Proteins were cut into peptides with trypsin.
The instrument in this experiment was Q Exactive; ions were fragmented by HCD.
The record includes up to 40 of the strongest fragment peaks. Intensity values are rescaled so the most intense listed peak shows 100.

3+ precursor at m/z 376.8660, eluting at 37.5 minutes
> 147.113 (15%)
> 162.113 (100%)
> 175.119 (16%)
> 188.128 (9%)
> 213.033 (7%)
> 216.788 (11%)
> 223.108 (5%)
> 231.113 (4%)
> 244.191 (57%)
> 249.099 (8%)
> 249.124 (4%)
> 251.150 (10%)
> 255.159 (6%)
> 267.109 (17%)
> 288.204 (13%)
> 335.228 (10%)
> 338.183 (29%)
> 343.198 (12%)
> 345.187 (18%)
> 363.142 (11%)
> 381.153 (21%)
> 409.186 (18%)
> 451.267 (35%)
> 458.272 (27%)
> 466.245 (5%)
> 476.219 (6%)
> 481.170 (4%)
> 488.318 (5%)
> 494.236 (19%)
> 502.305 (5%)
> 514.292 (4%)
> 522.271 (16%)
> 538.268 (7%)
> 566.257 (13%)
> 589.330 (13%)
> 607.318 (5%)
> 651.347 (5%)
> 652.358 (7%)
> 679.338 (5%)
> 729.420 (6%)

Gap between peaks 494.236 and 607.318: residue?
Gap 113.082: leucine or isoleucine (L/I), residue mass 113.084.

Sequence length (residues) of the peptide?
The peptide is 9 residues long.

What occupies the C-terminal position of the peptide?
Residue: arginine (R).

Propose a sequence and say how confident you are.
1. EHNLLLSM[Oxidation]R | almost certain

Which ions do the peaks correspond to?
175.119 (y1) | 409.186 (y3) | 522.271 (y4) | 267.109 (b2) | 381.153 (b3) | 494.236 (b4) | 607.318 (b5) | 345.187 (y3-CH4SO) | 458.272 (y4-CH4SO) | 249.099 (b2-H2O) | 363.142 (b3-H2O) | 466.245 (a4)